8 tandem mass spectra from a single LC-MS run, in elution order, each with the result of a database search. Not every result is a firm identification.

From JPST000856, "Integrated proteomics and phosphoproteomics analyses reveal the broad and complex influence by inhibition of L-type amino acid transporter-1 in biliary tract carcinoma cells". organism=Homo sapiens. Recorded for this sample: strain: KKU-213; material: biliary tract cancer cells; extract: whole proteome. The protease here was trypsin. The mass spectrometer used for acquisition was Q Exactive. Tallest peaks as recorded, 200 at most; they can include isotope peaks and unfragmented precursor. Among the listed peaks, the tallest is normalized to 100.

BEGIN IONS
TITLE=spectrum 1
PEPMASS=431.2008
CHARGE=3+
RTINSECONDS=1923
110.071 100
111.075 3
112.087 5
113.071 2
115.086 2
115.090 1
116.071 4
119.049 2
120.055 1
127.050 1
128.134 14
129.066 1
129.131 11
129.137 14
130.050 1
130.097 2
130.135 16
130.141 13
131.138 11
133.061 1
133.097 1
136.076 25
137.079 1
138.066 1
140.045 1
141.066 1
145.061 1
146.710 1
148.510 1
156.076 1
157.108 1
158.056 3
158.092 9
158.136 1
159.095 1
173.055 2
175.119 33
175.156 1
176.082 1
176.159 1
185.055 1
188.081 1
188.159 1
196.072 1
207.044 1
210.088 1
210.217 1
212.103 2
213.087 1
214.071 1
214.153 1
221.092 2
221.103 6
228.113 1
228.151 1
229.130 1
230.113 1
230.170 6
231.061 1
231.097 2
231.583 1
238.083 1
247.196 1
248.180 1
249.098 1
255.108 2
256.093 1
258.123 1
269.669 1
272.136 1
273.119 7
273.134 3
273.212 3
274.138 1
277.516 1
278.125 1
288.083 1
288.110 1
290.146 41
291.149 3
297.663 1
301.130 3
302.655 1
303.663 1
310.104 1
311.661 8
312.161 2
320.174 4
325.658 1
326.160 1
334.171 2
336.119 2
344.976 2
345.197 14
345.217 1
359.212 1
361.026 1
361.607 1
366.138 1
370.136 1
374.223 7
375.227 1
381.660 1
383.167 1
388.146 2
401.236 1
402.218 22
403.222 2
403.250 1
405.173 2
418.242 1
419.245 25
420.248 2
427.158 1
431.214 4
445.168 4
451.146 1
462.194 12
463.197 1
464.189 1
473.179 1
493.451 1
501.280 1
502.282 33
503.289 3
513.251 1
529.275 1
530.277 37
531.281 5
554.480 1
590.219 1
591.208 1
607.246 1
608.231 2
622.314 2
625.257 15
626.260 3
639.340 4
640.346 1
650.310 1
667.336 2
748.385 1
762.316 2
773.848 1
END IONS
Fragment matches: 110.071 = Imm-H; 111.075 = Imm-H 13C; 112.087 = Imm-R-17; 128.134 = tag reporter; 129.131 = tag reporter; 129.137 = tag reporter; 130.135 = tag reporter; 130.141 = tag reporter; 131.138 = tag reporter; 136.076 = Imm-Y; 137.079 = Imm-Y 13C; 145.061 = internal GD-28; 157.108 = y1-18; 158.092 = y1-17; 159.095 = y1-17 13C; 173.055 = internal GD; 175.119 = y1; 221.092 = internal YG; 230.170 = intact tag; 231.061 = internal DD; 272.136 = y2-18; 273.119 = y2-17; 273.134 = internal HY-28; 274.138 = internal HY-28 13C; 288.083 = internal GDD; 290.146 = y2; 291.149 = y2 13C; 301.130 = internal HY; 325.658 = b4-17(2+); 326.160 = b4-17(2+) 13C; 334.171 = b4(2+); 336.119 = internal YGD; 345.197 = b1; 374.223 = a2; 375.227 = a2 13C; 381.660 = y6(2+); 388.146 = y3-17; 402.218 = b2; 403.222 = b2 13C; 405.173 = y3; 445.168 = y4-17; 451.146 = internal YGDD; 462.194 = y4; 463.197 = y4 13C; 473.179 = internal HYGD; 502.282 = a3; 503.289 = a3 13C; 513.251 = b3-17; 530.277 = b3; 531.281 = b3 13C; 607.246 = y5-18; 608.231 = y5-17; 625.257 = y5; 626.260 = y5 13C; 639.340 = a4; 640.346 = a4 13C; 650.310 = b4-17; 667.336 = b4; 762.316 = y6
Interpretation: (tmt)-DGQHYGDDR
Probability correct: 99%
Other contenders: nothing close

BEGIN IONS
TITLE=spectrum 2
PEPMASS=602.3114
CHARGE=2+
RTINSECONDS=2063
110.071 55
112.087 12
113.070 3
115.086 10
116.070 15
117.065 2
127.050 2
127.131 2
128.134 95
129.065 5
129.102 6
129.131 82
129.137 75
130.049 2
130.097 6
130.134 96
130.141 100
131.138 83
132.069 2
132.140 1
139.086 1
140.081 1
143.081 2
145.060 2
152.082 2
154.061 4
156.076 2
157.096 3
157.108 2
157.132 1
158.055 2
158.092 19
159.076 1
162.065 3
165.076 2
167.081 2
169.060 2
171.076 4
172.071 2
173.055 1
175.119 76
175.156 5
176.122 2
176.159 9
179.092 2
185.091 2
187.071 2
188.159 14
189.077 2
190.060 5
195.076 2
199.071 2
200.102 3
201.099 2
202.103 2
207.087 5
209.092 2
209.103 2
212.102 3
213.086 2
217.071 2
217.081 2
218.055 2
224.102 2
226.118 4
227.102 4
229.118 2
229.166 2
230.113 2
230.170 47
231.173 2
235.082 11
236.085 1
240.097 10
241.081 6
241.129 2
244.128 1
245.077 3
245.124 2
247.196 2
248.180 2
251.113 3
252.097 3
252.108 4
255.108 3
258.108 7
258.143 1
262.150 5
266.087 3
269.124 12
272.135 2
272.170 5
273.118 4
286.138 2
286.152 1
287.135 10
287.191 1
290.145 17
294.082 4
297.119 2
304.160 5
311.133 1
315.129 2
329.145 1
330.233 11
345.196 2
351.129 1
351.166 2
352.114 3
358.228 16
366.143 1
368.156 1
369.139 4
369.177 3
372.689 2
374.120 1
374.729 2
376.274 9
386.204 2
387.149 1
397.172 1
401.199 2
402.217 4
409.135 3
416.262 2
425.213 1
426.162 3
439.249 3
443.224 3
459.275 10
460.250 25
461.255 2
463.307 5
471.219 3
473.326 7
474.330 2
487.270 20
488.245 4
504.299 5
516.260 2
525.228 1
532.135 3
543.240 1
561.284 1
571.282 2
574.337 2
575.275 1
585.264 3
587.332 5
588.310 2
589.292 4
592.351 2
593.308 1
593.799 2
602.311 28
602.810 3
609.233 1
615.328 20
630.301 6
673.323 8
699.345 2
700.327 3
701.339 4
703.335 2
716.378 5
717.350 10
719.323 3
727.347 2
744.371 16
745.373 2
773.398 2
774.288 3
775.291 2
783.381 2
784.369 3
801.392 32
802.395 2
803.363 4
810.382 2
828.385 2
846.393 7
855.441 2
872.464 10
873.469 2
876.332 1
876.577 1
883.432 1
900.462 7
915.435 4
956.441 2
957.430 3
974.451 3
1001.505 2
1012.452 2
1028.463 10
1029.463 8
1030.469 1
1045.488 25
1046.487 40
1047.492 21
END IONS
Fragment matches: 112.087 = Imm-R-17; 127.131 = tag reporter; 128.134 = tag reporter; 129.131 = tag reporter; 129.137 = tag reporter; 130.134 = tag reporter; 130.141 = tag reporter; 131.138 = tag reporter; 132.140 = tag reporter 13C; 157.108 = y1-18; 158.092 = y1-17; 175.119 = y1; 176.122 = y1 13C; 230.170 = intact tag; 231.173 = intact tag 13C; 286.138 = internal EGV; 286.152 = y2-18; 287.135 = y2-17; 297.119 = internal QEG-18; 304.160 = y2; 315.129 = internal QEG; 330.233 = a1; 358.228 = b1; 369.139 = internal EQE-18; 386.204 = y3-17; 387.149 = internal EQE; 443.224 = y4-17; 459.275 = a2; 460.250 = y4; 461.255 = y4 13C; 487.270 = b2; 571.282 = y5-18; 587.332 = a3; 589.292 = y5; 593.308 = parent-18(2+); 593.799 = parent-17(2+); 602.311 = parent(2+); 602.810 = parent(2+) 13C; 615.328 = b3; 699.345 = y6-18; 700.327 = y6-17; 716.378 = a4; 717.350 = y6; 727.347 = b4-17; 744.371 = b4; 745.373 = b4 13C; 773.398 = a5; 783.381 = b5-18; 784.369 = b5-17; 801.392 = b5; 802.395 = b5 13C; 828.385 = y7-18; 846.393 = y7; 872.464 = a6; 873.469 = a6 13C; 883.432 = b6-17; 900.462 = b6
Interpretation: (tmt)-QEQEGVER
Probability correct: 99%
Other contenders: nothing close
Probably mixed in: (tmt)-GDNNAVDDR (2+, m/z 602.79): 290.145 = y2; 402.217 = b2; 516.260 = b3; 575.275 = y5; 630.301 = b4; 701.339 = b5; 803.363 = y7; 915.435 = b7

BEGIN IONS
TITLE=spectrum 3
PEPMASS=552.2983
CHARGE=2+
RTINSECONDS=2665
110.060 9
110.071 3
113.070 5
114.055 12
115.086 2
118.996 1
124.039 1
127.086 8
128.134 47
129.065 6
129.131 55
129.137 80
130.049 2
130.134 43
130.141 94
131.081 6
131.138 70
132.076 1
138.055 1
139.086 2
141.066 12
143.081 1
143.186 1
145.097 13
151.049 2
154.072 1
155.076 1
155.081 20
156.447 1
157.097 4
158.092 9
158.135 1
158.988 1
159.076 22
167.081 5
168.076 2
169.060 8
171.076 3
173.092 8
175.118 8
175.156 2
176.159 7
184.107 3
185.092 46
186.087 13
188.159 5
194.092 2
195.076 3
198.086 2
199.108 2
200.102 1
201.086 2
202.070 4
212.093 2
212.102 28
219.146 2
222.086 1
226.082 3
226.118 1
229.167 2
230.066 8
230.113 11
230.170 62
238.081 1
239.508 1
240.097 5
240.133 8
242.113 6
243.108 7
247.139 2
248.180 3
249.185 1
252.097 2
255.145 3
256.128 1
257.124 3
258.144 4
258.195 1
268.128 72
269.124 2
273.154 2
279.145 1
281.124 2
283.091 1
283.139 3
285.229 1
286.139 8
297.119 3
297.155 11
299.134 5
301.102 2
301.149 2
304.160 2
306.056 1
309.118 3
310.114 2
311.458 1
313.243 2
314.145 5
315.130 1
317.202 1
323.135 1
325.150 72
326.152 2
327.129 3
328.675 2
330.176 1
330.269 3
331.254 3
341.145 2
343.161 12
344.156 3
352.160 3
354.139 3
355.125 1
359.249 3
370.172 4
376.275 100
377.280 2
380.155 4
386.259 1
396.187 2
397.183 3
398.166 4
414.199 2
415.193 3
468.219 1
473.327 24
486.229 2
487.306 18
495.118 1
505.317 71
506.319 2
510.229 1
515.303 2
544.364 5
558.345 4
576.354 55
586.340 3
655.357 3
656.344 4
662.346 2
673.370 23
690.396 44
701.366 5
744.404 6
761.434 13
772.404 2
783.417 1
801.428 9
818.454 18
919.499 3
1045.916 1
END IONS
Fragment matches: 114.055 = b1; 128.134 = tag reporter; 129.065 = internal GA; 129.131 = tag reporter; 129.137 = tag reporter; 130.134 = tag reporter; 130.141 = tag reporter; 131.081 = internal TG-28; 131.138 = tag reporter; 141.066 = internal TG-18; 145.097 = internal AT-28; 155.081 = internal AT-18; 157.097 = a2; 158.092 = internal AN-28; 159.076 = internal TG; 167.081 = b2-18; 173.092 = internal AT; 185.092 = b2; 186.087 = internal AN; 201.086 = internal AE; 212.102 = internal ATG-18; 230.113 = internal ATG; 230.170 = intact tag; 243.108 = internal GAN; 257.124 = internal ANA; 258.144 = a3; 268.128 = b3-18; 286.139 = b3; 297.119 = internal NAE-18; 301.149 = internal ATGA; 314.145 = internal GANA; 315.130 = internal NAE; 325.150 = b4-18; 326.152 = b4-18 13C; 343.161 = b4; 344.156 = internal TGAN; 359.249 = y1-17; 376.275 = y1; 377.280 = y1 13C; 396.187 = b5-18; 414.199 = b5; 487.306 = y2-18; 505.317 = y2; 506.319 = y2 13C; 510.229 = b6-18; 558.345 = y3-18; 576.354 = y3; 673.370 = y4-17; 690.396 = y4; 744.404 = y5-17; 761.434 = y5; 801.428 = y6-17; 818.454 = y6; 919.499 = y7
Interpretation: (ac)-AATGANAEK(tmt)
Probability correct: 99%
Other contenders: nothing close

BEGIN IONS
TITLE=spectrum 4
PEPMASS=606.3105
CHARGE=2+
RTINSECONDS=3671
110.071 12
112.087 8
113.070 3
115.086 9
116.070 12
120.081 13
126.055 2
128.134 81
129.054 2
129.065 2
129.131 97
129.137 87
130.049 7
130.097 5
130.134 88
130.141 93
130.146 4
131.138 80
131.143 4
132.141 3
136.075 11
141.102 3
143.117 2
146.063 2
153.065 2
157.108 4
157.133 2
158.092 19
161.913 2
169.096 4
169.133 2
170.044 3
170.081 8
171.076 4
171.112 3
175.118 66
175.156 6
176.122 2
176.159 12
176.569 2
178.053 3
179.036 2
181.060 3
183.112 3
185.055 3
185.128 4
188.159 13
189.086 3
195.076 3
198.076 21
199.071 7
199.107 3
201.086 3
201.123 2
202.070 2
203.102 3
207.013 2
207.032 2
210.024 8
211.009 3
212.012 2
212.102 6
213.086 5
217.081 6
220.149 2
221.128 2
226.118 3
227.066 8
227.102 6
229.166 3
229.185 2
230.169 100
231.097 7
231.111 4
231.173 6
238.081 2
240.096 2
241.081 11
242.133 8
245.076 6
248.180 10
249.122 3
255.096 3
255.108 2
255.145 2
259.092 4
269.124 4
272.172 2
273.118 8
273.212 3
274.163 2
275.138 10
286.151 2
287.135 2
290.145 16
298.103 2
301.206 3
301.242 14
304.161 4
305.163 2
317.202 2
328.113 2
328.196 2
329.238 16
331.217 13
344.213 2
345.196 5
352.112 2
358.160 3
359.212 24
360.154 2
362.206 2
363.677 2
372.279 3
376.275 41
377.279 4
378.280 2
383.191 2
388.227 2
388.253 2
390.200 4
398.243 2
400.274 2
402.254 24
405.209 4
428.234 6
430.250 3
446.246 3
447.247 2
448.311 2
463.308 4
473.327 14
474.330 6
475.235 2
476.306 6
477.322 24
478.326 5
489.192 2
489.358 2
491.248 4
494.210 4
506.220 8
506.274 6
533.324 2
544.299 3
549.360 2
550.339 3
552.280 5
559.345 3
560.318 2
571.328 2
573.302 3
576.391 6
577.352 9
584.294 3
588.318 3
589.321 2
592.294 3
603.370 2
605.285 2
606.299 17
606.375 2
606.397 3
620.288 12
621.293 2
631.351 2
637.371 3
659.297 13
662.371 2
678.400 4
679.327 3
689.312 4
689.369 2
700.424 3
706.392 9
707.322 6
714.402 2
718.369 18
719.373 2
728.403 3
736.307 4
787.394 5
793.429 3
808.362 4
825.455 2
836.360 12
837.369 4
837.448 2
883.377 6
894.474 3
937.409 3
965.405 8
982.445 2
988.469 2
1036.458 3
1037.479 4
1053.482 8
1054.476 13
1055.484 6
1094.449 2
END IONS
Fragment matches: 112.087 = Imm-R-17; 120.081 = Imm-F; 128.134 = tag reporter; 129.131 = tag reporter; 129.137 = tag reporter; 130.134 = tag reporter; 130.141 = tag reporter; 130.146 = tag reporter; 131.138 = tag reporter; 131.143 = tag reporter; 132.141 = tag reporter 13C; 157.108 = y1-18; 158.092 = y1-17; 175.118 = y1; 176.122 = y1 13C; 230.169 = intact tag; 231.173 = intact tag 13C; 273.118 = y2-17; 290.145 = y2; 301.242 = a1; 329.238 = b1; 448.311 = a2; 476.306 = b2; 489.192 = y4-17; 506.220 = y4; 549.360 = a3; 559.345 = b3-18; 577.352 = b3; 678.400 = a4; 706.392 = b4; 736.307 = y6; 793.429 = b5; 883.377 = y7
Interpretation: (tmt)-VFTESEDR
Probability correct: 99%
Other contenders: nothing close

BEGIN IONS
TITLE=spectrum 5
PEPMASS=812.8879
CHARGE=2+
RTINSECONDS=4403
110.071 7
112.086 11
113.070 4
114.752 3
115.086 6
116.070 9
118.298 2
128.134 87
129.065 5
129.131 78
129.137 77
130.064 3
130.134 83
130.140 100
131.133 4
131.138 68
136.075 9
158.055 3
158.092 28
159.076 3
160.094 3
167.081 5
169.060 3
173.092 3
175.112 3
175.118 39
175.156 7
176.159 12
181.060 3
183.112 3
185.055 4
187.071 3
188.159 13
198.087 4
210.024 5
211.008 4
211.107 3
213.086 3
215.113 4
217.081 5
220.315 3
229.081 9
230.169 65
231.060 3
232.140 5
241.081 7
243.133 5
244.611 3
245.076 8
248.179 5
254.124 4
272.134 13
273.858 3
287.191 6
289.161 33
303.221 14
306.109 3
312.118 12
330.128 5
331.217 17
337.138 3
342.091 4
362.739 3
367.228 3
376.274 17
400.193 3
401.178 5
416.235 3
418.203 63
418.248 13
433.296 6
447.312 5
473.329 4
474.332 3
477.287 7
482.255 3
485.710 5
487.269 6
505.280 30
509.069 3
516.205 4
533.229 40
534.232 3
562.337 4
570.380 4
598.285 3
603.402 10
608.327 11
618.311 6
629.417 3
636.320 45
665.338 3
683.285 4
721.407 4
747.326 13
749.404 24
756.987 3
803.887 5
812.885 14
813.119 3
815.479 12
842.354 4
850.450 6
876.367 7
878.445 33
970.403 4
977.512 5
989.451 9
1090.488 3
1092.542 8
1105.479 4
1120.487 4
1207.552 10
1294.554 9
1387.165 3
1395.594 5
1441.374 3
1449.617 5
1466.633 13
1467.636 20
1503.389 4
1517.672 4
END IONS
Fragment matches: 112.086 = Imm-R-17; 128.134 = tag reporter; 129.131 = tag reporter; 129.137 = tag reporter; 130.134 = tag reporter; 130.140 = tag reporter; 131.133 = tag reporter; 131.138 = tag reporter; 158.092 = y1-17; 159.076 = internal EG-28; 169.060 = internal EG-18; 175.118 = y1; 187.071 = internal EG; 215.113 = y2-17; 217.081 = internal DE-28; 230.169 = intact tag; 231.060 = internal DD; 232.140 = y2; 243.133 = internal LE; 245.076 = internal DE; 272.134 = y3-17; 289.161 = y3; 303.221 = a1; 306.109 = internal SSM; 330.128 = internal VDD; 331.217 = b1; 400.193 = y4-18; 401.178 = y4-17; 418.203 = y4; 418.248 = b2; 477.287 = a3; 487.269 = b3-18; 505.280 = b3; 516.205 = y5-17; 533.229 = y5; 534.232 = y5 13C; 608.327 = a4; 618.311 = b4-18; 636.320 = b4; 721.407 = a5; 747.326 = y7; 749.404 = b5; 803.887 = parent-18(2+); 812.885 = parent(2+); 850.450 = a6; 876.367 = y8; 878.445 = b6; 977.512 = b7; 989.451 = y9; 1092.542 = b8; 1120.487 = y10; 1294.554 = y12
Interpretation: (tmt)-TSSMLEVDDEGGR
Probability correct: 99%
Other contenders: nothing close

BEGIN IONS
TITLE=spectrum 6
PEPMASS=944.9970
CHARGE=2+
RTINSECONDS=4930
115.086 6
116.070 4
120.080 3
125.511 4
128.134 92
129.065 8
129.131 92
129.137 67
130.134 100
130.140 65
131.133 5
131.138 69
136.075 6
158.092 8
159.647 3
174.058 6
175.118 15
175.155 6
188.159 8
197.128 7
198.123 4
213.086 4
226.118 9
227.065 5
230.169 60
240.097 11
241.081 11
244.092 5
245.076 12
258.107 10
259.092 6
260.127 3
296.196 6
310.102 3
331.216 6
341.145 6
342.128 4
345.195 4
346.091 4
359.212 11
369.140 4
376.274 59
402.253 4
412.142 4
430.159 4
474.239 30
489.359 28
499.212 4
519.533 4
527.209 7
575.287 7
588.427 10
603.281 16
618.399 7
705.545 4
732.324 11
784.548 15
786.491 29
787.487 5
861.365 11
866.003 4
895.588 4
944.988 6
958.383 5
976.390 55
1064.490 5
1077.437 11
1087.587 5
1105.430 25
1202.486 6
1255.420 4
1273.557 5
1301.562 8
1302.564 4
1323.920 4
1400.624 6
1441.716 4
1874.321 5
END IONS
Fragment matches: 128.134 = tag reporter; 129.131 = tag reporter; 129.137 = tag reporter; 130.134 = tag reporter; 130.140 = tag reporter; 131.133 = tag reporter; 131.138 = tag reporter; 197.128 = internal PV; 227.065 = internal DE-18; 230.169 = intact tag; 241.081 = internal EE-18; 245.076 = internal DE; 259.092 = internal EE; 296.196 = internal PVV; 331.216 = a1; 342.128 = internal DEP; 359.212 = b1; 376.274 = y1; 474.239 = b2; 489.359 = y2; 575.287 = a3; 588.427 = y3; 603.281 = b3; 732.324 = b4; 784.548 = y5; 861.365 = b5; 944.988 = parent(2+); 958.383 = b6-18; 976.390 = b6; 1077.437 = a7; 1105.430 = b7; 1202.486 = b8; 1273.557 = a9; 1301.562 = b9; 1302.564 = b9 13C; 1400.624 = b10
Interpretation: (tmt)-EDEEEDEPVVIK(tmt)
Probability correct: 99%
Other contenders: nothing close

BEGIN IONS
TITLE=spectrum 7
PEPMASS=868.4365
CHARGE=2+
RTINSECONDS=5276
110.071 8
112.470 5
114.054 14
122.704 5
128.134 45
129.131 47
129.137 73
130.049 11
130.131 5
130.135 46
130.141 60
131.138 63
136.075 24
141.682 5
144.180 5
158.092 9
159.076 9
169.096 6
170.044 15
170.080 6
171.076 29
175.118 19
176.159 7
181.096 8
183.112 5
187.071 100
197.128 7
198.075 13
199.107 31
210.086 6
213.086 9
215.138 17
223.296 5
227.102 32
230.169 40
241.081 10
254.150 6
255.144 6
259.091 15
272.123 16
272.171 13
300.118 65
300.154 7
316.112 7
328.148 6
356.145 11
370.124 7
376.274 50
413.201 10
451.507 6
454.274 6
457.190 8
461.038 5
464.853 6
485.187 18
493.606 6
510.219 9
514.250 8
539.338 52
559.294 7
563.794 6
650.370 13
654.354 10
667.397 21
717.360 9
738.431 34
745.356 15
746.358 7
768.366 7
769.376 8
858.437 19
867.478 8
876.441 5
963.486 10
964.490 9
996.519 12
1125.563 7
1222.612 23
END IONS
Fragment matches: 114.054 = b1; 128.134 = tag reporter; 129.131 = tag reporter; 129.137 = tag reporter; 130.131 = tag reporter; 130.135 = tag reporter; 130.141 = tag reporter; 131.138 = tag reporter; 136.075 = Imm-Y; 171.076 = b2; 230.169 = intact tag; 272.123 = a3; 300.118 = b3; 300.154 = internal GEL; 328.148 = internal TPE; 356.145 = internal PEE; 376.274 = y1; 413.201 = b4; 457.190 = internal TPEE; 485.187 = internal PEEE; 514.250 = b5; 539.338 = y2; 650.370 = y3-17; 667.397 = y3; 738.431 = y4; 996.519 = y6; 1125.563 = y7; 1222.612 = y8
Interpretation: (ac)-AGELTPEEEAQYK(tmt)
Probability correct: 99%
Other contenders: nothing close

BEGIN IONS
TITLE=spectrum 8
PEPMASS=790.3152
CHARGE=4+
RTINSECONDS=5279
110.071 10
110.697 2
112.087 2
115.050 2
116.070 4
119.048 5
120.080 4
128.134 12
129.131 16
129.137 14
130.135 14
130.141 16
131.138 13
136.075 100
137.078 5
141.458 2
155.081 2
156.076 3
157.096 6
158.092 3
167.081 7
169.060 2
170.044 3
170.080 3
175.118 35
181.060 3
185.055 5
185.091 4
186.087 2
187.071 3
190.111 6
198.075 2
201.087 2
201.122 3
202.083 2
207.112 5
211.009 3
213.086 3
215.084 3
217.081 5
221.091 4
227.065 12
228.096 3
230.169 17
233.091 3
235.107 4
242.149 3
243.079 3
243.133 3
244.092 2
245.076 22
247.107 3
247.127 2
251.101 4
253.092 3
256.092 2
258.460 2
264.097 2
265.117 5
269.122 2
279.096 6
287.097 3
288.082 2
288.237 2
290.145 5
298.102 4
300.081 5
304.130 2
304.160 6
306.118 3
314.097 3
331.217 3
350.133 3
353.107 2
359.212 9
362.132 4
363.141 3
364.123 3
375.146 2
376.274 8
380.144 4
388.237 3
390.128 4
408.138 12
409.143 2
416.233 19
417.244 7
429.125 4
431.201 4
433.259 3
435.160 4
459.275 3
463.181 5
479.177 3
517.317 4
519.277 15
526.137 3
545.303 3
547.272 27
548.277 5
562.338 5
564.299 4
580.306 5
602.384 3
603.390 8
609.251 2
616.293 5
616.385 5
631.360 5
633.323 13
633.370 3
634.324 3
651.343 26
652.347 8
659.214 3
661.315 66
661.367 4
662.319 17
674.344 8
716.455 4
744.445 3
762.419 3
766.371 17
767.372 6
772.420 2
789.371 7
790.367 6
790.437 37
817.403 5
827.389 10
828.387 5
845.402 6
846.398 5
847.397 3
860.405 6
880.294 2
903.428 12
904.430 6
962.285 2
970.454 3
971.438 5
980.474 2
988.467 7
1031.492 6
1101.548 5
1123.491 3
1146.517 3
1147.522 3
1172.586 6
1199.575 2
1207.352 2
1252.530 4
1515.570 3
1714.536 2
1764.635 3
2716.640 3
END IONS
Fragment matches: 110.071 = Imm-H; 112.087 = Imm-R-17; 128.134 = tag reporter; 129.131 = tag reporter; 129.137 = tag reporter; 130.135 = tag reporter; 130.141 = tag reporter; 131.138 = tag reporter; 136.075 = Imm-Y; 137.078 = Imm-Y 13C; 157.096 = internal PS-28; 158.092 = y1-17; 167.081 = internal PS-18; 175.118 = y1; 185.091 = internal PS; 187.071 = internal AD; 207.112 = internal YA-28; 217.081 = internal DE-28; 227.065 = internal DE-18; 230.169 = intact tag; 233.091 = internal SY-18; 235.107 = internal YA; 243.133 = internal LE; 244.092 = internal DQ; 245.076 = internal DE; 251.101 = internal SY; 253.092 = internal HD; 279.096 = internal YD; 304.160 = y2; 331.217 = a1; 350.133 = internal YAD; 359.212 = b1; 388.237 = a2; 390.128 = internal YDE-18; 408.138 = internal YDE; 409.143 = internal YDE 13C; 416.233 = b2; 417.244 = y3; 463.181 = internal PSYD; 479.177 = internal DEYA; 519.277 = a3; 547.272 = b3; 548.277 = b3 13C; 580.306 = y4; 633.323 = a4; 634.324 = a4 13C; 651.343 = y5; 652.347 = y5 13C; 661.315 = b4; 662.319 = b4 13C; 766.371 = y6; 767.372 = y6 13C; 817.403 = a6; 827.389 = b6-18; 828.387 = b6-18 13C; 845.402 = b6; 903.428 = y7; 904.430 = y7 13C; 1031.492 = y8; 1123.491 = b8; 1146.517 = y9; 1147.522 = y9 13C; 1252.530 = b9
Interpretation: (tmt)-EGMNPSYDEYADS(ph)DEDQHDAYLER
Probability correct: 60%
Other contenders: (tmt)-EGMNPSYDEY(ph)ADSDEDQHDAYLER (35%)